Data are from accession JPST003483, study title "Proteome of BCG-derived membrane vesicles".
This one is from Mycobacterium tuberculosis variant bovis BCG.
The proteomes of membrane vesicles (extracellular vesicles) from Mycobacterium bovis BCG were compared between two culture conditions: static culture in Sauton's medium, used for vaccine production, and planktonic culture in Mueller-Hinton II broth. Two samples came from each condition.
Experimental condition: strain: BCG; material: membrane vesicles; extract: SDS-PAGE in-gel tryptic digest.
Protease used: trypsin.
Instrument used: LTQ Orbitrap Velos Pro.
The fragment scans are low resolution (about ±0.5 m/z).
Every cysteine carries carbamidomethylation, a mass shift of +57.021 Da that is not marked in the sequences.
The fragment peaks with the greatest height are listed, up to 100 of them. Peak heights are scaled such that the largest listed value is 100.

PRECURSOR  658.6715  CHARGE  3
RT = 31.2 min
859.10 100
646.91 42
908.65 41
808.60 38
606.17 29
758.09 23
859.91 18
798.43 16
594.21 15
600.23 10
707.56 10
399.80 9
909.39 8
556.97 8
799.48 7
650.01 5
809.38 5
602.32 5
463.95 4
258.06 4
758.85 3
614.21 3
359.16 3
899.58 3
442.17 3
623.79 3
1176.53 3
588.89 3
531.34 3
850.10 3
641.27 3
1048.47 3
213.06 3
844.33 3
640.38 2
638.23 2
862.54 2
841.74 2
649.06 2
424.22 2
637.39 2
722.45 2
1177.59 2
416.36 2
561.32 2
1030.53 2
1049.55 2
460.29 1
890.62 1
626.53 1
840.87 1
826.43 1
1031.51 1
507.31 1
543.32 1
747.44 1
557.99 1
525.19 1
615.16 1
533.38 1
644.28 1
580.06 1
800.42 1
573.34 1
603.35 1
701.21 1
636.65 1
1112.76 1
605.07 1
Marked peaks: y(5) at 531.34 | y(6) at 602.32 | y(8) at 798.43 | y(8)(2+) at 399.80 | y(9)(2+) at 463.95 | y(10)(2+) at 556.97 | y(11)(2+) at 614.21 | y(12)(2+) at 650.01 | y(13)(2+) at 707.56 | y(14)(2+) at 758.09 | y(15)(2+) at 808.60 | y(16)(2+) at 859.10 | y(17)(2+) at 908.65 | y(17)(3+) at 606.17 | b(3) at 258.06 | b(4) at 359.16 | b(9) at 862.54 | b(10) at 1048.47 | b(11) at 1176.53 | b(11)(2+) at 588.89 | y(9)-17 at 909.39 | y(16)-18(2+) at 850.10 | y(17)-18(2+) at 899.58 | y(17)-18(3+) at 600.23 | b(5)-18 at 442.17 | b(9)-18 at 844.33 | y(6) isotope at 603.35 | y(8) isotope at 799.48 | b(10) isotope at 1049.55 | b(11) isotope at 1177.59
Candidate: SAVTTTDADWKPVADALGR
Confidence: 99%
Calculated monoisotopic mass: 1972.9854 Da
Error: +3.7 ppm
Share of listed intensity explained: 72%
Cleavages seen: 12 of 18
Residues whose order the peaks leave open: S1-A2, P12-V13, D15-R19